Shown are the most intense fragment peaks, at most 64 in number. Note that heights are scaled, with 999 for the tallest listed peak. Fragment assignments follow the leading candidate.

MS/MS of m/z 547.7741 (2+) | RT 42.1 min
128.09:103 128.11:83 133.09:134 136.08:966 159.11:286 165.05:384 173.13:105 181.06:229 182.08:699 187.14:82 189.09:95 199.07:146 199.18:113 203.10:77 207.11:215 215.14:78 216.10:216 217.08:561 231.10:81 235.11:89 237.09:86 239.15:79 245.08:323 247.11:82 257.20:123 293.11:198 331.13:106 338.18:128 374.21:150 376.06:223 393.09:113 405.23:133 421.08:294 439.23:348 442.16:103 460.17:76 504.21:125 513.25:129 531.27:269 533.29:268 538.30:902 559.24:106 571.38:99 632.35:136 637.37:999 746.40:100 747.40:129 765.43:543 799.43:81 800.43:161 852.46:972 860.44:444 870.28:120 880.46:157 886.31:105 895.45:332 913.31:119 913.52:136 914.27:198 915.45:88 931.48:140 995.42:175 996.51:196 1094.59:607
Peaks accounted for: 405.23 -> y3; 533.29 -> y4; 632.35 -> y5; 746.40 -> y6; 860.44 -> y7; 931.48 -> y8; 235.11 -> b2; 207.11 -> a2; 136.08 -> imm Y
First choice: YANNVQRVM
Chance of being right: 0.99
Also possible: none
PTMs: none; Molecular formula: C46H75N15O14S; Error: -0.2 ppm; Share of listed intensity explained: 16%; Bond coverage: 6 of 8; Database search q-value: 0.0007; Protein's organism: Homo sapiens; Observed mass: 1093.534 Da
Another precursor seems to contribute: DESQVVTRY (2+, m/z 548.77): 182.08 -> y1; 245.08 -> b2; 338.18 -> y2; 439.23 -> y3; 460.17 -> b4; 538.30 -> y4; 559.24 -> b5; 637.37 -> y5; 765.43 -> y6; 852.46 -> y7; 915.45 -> b8

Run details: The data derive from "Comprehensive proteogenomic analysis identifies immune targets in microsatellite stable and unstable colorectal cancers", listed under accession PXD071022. Source species: Homo sapiens. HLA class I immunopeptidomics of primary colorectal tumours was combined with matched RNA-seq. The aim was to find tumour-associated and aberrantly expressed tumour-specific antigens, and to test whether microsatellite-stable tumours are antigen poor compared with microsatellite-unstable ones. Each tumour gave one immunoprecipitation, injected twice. Experimental condition: material: primary tumor tissue (colon); clinical group: colorectal signet ring cell carcinoma; extract: HLA class I peptides (W6/32 immunoprecipitation). No protease was added before measurement. The instrument used was Orbitrap Ascend.